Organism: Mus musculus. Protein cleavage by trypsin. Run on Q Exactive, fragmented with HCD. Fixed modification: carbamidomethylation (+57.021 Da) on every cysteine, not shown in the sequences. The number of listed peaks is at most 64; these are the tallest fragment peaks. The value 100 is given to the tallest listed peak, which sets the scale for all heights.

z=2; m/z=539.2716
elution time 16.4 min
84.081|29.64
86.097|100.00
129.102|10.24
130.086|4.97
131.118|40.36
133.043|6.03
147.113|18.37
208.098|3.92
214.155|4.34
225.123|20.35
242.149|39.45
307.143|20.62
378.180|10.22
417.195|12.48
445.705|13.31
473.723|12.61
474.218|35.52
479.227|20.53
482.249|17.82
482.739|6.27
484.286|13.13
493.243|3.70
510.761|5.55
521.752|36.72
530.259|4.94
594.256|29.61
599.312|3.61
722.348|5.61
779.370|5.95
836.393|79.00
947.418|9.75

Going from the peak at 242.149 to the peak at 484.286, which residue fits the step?
Observed 242.137, residue mass 242.138, matched to lysine (K) with a diglycine remnant of ubiquitin.

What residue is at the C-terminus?
Lysine, symbol K.

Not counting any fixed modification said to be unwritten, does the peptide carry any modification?
Yes, a diglycine remnant of ubiquitin on K3.

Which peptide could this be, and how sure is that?
LQK(gg)DTACK, probability 0.99

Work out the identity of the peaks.
147.113 [y1]; 307.143 [y2]; 378.180 [y3]; 479.227 [y4]; 594.256 [y5]; 836.393 [y6]; 242.149 [b2]; 484.286 [b3]; 599.312 [b4]; 129.102 [y1-H2O]; 130.086 [y1-NH3]; 947.418 [y7-NH3]; 473.723 [y7-H2O^2+]; 474.218 [y7-NH3^2+]; 225.123 [b2-NH3]; 214.155 [a2]; 530.259 [internal K(gg)DTA]; 84.081 [imm. K-NH3]; 86.097 [imm. L/I]; 133.043 [imm. C(cam)]

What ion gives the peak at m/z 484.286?
m/z 484.286 = b3; the first 3 residues (LQK), charge 1+.

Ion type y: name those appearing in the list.
y1, y2, y3, y4, y5 and y6.

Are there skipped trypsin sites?
It has none.